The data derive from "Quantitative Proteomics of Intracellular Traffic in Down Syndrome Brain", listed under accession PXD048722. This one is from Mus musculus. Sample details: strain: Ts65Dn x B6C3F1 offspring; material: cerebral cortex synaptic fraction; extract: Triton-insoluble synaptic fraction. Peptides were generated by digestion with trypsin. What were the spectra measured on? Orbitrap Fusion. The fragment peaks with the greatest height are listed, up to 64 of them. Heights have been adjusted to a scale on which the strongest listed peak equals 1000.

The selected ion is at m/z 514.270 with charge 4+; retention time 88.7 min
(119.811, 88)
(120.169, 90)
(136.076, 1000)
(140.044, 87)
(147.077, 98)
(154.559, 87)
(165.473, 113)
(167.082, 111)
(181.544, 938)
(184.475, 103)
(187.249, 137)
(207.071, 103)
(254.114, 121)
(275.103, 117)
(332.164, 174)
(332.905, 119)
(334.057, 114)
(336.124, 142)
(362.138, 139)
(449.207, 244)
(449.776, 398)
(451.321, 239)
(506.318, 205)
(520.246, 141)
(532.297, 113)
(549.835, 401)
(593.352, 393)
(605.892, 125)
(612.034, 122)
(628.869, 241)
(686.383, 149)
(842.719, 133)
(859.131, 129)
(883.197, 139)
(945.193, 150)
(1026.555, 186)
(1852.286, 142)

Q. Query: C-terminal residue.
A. That is lysine (K).

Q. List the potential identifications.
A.
  STM[Oxidation]LAYDASSIQYRK[TMTpro]: 99%

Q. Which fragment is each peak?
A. 451.321 y1 +K[TMTpro]; 449.776 y4++ +QYR; 506.318 y5++ +I; 549.835 y6++ +S; 593.352 y7++ +S; 628.869 y8++ +A; 686.383 y9++ +D; 336.124 b3 +STM[Oxidation]; 449.207 b4 +L; 520.246 b5 +A; 332.164 internal M[Oxidation]LA; 136.076 Y immonium

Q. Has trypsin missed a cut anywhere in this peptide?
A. It contains 1, located after R14.

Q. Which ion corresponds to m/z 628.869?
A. m/z 628.869 is due to y8++, that is, the last 8 residues (ASSIQYRK), charge 2+.

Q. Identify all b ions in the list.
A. b3, b4 and b5.